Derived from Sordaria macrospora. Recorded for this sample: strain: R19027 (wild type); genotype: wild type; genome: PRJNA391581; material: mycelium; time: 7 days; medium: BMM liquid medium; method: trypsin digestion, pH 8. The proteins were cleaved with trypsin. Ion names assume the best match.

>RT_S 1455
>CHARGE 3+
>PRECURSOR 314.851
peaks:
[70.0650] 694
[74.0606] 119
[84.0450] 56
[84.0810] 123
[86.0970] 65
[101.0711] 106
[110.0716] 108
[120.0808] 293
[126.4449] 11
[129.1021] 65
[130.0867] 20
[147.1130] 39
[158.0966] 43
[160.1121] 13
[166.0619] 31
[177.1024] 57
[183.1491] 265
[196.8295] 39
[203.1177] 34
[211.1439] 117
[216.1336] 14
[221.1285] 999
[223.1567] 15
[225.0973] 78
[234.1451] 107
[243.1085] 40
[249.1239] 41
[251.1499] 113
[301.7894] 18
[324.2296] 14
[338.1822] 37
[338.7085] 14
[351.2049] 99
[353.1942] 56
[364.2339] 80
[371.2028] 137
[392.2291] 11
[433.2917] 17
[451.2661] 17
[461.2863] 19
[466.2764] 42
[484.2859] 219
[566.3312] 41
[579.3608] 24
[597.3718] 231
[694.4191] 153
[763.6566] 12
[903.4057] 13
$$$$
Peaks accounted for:
147.1130,y1
74.0606,y1++
234.1451,y2
371.2028,y3
484.2859,y4
597.3718,y5
694.4191,y6
249.1239,b2
129.1021,y1-H2O
130.0867,y1-NH3
216.1336,y2-H2O
353.1942,y3-H2O
177.1024,y3-H2O++
466.2764,y4-H2O
579.3608,y5-H2O
338.7085,y6-H2O++
221.1285,a2
183.1491,int(PL-CO)
211.1439,int(PL)
223.1567,int(IH-CO)
225.0973,int(HS)
251.1499,int(IH)
324.2296,int(PLI)
338.1822,int(IHS)
364.2339,int(LIH)
451.2661,int(LIHS)
461.2863,int(PLIH)
70.0650,P immonium
84.0810,K-NH3 immonium
86.0970,L/I immonium
110.0716,H immonium
120.0808,F immonium
Putative IDs: {"TFPLIHSK": 0.99}
Chemical formula: C45H71N11O11 | Theoretical neutral mass: 941.5335 Da | Share of listed intensity explained: 88% | Neutral mass: 941.531 Da